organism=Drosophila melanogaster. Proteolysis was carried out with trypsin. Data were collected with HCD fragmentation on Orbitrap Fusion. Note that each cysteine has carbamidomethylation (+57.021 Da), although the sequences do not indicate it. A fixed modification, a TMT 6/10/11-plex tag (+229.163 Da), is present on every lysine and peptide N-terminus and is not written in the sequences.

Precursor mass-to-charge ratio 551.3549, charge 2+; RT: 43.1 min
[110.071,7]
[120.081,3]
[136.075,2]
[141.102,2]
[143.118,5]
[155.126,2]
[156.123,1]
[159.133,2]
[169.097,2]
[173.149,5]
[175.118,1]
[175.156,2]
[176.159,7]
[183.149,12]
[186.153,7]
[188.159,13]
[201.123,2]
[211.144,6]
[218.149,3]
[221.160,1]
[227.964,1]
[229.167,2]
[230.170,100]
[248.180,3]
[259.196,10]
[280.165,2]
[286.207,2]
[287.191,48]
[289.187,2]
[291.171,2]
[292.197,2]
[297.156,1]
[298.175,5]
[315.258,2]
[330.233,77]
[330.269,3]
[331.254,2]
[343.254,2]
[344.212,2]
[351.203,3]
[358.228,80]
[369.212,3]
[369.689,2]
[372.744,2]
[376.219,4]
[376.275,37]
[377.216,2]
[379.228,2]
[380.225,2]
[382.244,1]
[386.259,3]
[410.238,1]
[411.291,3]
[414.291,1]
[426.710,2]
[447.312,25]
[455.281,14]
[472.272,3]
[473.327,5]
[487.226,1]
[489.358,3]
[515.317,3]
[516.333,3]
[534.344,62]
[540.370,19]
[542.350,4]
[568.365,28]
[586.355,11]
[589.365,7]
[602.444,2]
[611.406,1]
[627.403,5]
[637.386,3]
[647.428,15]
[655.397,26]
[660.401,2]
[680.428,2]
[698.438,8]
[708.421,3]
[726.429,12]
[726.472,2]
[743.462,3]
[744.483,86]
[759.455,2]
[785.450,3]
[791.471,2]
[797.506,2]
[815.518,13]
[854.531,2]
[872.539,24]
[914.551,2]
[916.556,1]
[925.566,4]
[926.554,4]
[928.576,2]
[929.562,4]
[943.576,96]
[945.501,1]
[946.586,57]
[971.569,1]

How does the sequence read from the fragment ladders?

The precursor sits at m/z 551.3549 with charge 2+, so the neutral mass is 1100.695 Da.

y fragments, read from the C-terminus, starting with one water and one proton (19.018):
y1 376.275: +357.257 = K(+229.16)
y2 447.312: +71.037 = A
y3 534.344: +87.032 = S
y4 647.428: +113.084 = L/I
y5 744.483: +97.055 = P
y6 815.518: +71.035 = A
Delta (MH+ - last y): 286.18 = G with the terminal +229.16

Stepping through the b ions from the N-terminus, beginning from a proton (1.007):
b1 287.191: +286.184 = G with the terminal +229.16
b2 358.228: +71.037 = A
b3 455.281: +97.053 = P
b4 568.365: +113.084 = L/I
b5 655.397: +87.032 = S
b6 726.429: +71.032 = A
Subtracting water and the last b ion from MH+: 357.26 = K(+229.16)

So the match is GAPISAK, and its mass works out to 1100.696 Da. The masses do not tell L from I, so that choice is not read from the ladders.

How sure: near certain
Assignments:
- y1, 376.28
- y2, 447.31
- y3, 534.34
- y4, 647.43
- y5, 744.48
- y5 2+, 372.74
- y6, 815.52
- b1, 287.19
- b2, 358.23
- b3, 455.28
- b4, 568.37
- b5, 655.40
- b6, 726.43
- y3-H2O, 516.33
- y5-H2O, 726.47
- y6-H2O, 797.51
- b5-H2O, 637.39
- b6-H2O, 708.42
- a1, 259.20
- a2, 330.23
- a4, 540.37
- a5, 627.40
- a6, 698.44
- parent-H2O 2+, 542.35
- internal AP-CO, 141.10
- internal AP, 169.10
- internal PI-CO, 183.15
- internal IS, 201.12
- internal PI, 211.14
- internal PIS-H2O, 280.17
- internal PIS, 298.18
- internal APIS, 369.21
- whole tag, 230.17